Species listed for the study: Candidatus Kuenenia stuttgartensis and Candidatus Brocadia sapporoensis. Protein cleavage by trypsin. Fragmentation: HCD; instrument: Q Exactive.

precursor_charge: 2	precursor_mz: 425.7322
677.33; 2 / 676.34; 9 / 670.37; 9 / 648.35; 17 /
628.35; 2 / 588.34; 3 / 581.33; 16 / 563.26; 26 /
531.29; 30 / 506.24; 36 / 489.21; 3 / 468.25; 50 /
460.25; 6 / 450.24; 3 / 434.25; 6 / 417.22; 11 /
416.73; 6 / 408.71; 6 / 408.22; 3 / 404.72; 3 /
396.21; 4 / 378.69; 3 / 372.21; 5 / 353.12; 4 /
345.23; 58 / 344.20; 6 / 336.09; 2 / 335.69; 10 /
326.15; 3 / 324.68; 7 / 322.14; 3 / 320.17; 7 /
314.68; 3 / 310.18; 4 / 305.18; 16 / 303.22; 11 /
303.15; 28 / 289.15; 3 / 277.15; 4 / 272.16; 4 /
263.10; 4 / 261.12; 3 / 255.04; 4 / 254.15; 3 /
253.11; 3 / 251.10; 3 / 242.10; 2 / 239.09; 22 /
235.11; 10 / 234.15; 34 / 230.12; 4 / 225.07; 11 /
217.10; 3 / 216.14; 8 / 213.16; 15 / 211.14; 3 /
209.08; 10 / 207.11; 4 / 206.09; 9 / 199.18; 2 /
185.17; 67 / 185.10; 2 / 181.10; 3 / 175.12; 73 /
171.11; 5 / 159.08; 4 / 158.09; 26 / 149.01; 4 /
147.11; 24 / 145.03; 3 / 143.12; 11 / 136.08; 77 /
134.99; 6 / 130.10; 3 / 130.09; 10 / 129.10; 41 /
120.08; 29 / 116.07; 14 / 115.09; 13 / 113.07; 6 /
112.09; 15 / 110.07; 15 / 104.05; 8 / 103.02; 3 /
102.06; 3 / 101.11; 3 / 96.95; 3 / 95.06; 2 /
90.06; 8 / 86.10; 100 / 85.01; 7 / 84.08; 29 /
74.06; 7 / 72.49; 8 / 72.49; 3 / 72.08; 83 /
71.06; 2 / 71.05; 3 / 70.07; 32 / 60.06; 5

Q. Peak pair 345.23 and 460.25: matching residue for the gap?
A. The difference is 115.02, which corresponds to aspartate (D), residue mass 115.03.

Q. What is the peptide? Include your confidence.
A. YRADGIR
Probability correct: 0.99

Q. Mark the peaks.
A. [(86.10, "immonium L/I"), (112.09, "immonium R-NH3"), (136.08, "immonium Y"), (158.09, "y1-NH3"), (175.12, "y1"), (303.15, "b2-NH3"), (320.17, "b2"), (335.69, "y6-NH3 2+"), (344.20, "y6 2+"), (345.23, "y3"), (416.73, "p-H2O 2+"), (417.22, "p-NH3 2+"), (460.25, "y4"), (489.21, "b4-NH3"), (506.24, "b4"), (531.29, "y5"), (563.26, "b5"), (648.35, "a6"), (670.37, "y6-NH3"), (676.34, "b6")]

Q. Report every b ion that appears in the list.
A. b2, b4, b5 and b6.

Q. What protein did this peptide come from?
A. Uncharacterized protein (KSMBR1_3343, A0A2C9CIU1, Kuenenia stuttgartiensis), residues 20 to 26 (not unique: other genes encoding it, 1).